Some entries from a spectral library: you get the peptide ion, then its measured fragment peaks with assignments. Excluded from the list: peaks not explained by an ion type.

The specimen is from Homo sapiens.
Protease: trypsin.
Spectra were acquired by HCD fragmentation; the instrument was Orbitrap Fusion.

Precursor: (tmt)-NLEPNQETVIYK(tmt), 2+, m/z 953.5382
230.170 35 tag ion
316.217 6 a1
340.161 3 internal-PNQ
344.213 27 b1
376.276 26 y1
429.302 15 a2
457.297 27 b2
469.203 7 internal-EPNQ
539.339 34 y2
558.344 18 a3
586.340 100 b3
652.424 26 y3
660.871 3 y9++
669.319 4 internal-PNQETV
683.393 3 b4
751.491 12 y4
797.432 7 b5
852.539 16 y5
897.498 3 a6
925.493 6 b6
944.535 10 precursor-H2O++
945.027 37 precursor-NH3++
963.580 2 y6-H2O
981.583 9 y6
1054.540 10 b7
1092.615 4 y7-NH3
1109.641 5 y7
1137.572 3 b8-H2O
1155.581 9 b8
1223.684 4 y8
1226.660 3 a9
1236.639 3 b9-H2O
1254.652 15 b9
1302.732 3 y9-H2O
1303.719 5 y9-NH3
1320.735 68 y9
1367.736 13 b10
1449.777 8 y10
1530.799 6 b11
1562.859 5 y11
Probability: 99%

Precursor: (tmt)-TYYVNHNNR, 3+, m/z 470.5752
110.071 38 imm H
112.087 4 imm R-NH3
136.076 70 imm Y
158.092 3 y1-NH3
175.119 20 y1
230.170 12 tag ion
252.109 9 internal-NH
270.635 24 y4++
272.135 5 y2-NH3
289.162 13 y2
303.223 3 a1
319.144 7 y5-NH3++
327.657 6 y5++
331.218 21 b1
368.677 4 y6-NH3++
386.178 9 y3-NH3
403.204 41 y3
464.900 34 precursor-NH3+++
466.286 13 a2
476.271 5 b2-H2O
494.281 100 b2
523.235 5 y4-NH3
540.263 40 y4
629.350 25 a3
637.280 23 y5-NH3
654.307 61 y5
657.345 97 b3
728.419 6 a4
736.349 9 y6-NH3
753.376 13 y6
756.414 26 b4
842.461 4 a5
870.457 21 b5
899.410 3 y7-NH3
916.436 4 y7
Probability: 99%

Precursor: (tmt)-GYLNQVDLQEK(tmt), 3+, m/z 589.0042
101.071 17 imm Q
136.076 15 imm Y
230.170 36 tag ion
242.150 8 internal-LQ
243.109 9 internal-NQ
308.187 14 y3-H2O++
376.275 97 y1
450.255 71 b2
487.308 12 y2-H2O
505.318 100 y2
563.339 76 b3
615.366 10 y3-H2O
616.351 31 y3-NH3
633.377 85 y3
677.382 77 b4
746.463 36 y4
777.446 16 a5
788.412 10 b5-NH3
805.441 100 b5
844.463 14 y5-NH3
861.489 83 y5
904.508 15 b6
960.557 12 y6
1002.510 8 b7-NH3
1019.536 74 b7
Probability: 99%